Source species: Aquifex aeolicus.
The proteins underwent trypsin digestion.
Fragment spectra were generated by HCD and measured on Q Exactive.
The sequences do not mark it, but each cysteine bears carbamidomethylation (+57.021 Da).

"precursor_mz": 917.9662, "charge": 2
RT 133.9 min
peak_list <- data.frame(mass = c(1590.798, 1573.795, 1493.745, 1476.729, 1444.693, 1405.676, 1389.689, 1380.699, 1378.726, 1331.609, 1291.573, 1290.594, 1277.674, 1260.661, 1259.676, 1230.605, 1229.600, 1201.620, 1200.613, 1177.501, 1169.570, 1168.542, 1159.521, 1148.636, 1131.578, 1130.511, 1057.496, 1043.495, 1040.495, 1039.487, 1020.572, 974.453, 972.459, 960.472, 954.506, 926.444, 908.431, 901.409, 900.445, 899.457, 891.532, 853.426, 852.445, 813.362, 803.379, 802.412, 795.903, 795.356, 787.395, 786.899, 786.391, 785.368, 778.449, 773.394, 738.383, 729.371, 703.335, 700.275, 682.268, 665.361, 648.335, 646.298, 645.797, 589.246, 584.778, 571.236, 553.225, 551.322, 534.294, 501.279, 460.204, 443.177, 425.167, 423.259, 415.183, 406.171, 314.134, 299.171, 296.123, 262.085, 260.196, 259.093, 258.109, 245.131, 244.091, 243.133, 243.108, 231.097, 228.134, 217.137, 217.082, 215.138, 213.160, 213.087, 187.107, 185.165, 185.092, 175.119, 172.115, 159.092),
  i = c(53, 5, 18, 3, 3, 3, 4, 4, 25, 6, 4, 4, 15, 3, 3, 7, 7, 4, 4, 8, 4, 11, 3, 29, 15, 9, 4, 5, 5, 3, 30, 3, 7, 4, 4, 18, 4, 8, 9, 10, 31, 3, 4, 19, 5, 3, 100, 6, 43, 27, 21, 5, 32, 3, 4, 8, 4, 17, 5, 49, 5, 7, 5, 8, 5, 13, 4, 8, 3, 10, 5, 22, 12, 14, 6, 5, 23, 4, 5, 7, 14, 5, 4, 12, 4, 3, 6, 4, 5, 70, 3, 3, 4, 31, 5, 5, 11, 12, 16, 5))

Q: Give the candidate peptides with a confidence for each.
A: MIPDTEQELINQYLK 99%

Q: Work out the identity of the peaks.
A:
mz,ion
185.092,int(PD-CO)
213.087,int(PD)
215.138,int(EL-CO)
217.082,int(DT)
217.137,a2
228.134,int(IN)
231.097,int(TE)
243.108,int(NQ)
243.133,int(EL)
245.131,b2
258.109,int(EQ)
260.196,y2
296.123,int(PDT-H2O)
314.134,int(PDT)
406.171,int(NQY)
423.259,y3
443.177,int(PDTE)
534.294,y4-NH3
551.322,y4
571.236,int(PDTEQ)
648.335,y5-NH3
665.361,y5
700.275,int(PDTEQE)
778.449,y6
786.899,y13-H2O²⁺
787.395,y13-NH3²⁺
795.903,y13²⁺
852.445,y14²⁺
891.532,y7
1020.572,y8
1148.636,y9
1277.674,y10
1378.726,y11
1476.729,y12-NH3
1493.745,y12
1590.798,y13

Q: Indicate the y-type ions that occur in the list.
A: y2, y3, y4, y5, y6, y7, y8, y9, y10, y11, y12, y13 and y14.

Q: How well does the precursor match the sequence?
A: Against the calculated m/z of 917.9664, the error is -0.2 ppm.